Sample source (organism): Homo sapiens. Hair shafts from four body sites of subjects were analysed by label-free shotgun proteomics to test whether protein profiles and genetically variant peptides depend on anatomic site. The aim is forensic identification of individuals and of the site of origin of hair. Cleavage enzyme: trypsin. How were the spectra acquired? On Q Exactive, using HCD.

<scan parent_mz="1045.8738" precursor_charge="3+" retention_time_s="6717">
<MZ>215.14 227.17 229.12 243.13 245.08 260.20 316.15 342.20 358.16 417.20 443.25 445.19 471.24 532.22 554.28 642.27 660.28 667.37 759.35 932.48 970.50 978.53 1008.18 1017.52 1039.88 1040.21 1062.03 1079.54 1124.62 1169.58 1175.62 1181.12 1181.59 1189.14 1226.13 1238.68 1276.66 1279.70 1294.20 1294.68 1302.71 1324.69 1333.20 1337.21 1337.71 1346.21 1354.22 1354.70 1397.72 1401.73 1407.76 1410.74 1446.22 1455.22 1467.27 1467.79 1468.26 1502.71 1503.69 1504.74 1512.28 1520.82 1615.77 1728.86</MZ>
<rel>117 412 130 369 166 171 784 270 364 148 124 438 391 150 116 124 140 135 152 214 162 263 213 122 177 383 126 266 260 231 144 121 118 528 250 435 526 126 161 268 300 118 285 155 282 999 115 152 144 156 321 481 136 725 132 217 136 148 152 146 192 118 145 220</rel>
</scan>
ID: ILDELTLCRSDLEAQM[Oxidation]ESLKEELLSLK
Reliability: 90%
Modifications: oxidation on M16; Monoisotopic mass: 3134.6091 Da; Explained intensity: 41%; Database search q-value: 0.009
Ion assignments: 316.15 = internal SDL; 1455.22 = y25++; 1276.66 = y22++; 445.19 = internal SDLE; 227.17 = b2; 471.24 = b4; 1040.21 = prec-NH3+++; 358.16 = internal LDE; 1333.20 = y23++; 342.20 = b3; 1226.13 = y21++; 1169.58 = y20++; 1008.18 = y26+++; 1039.88 = prec-H2O+++; 260.20 = y2; 1354.70 = b12-H2O; 1397.72 = y24++; 1446.22 = y25-H2O++; 667.37 = b6-H2O; 443.25 = a4; 1324.69 = y23-NH3++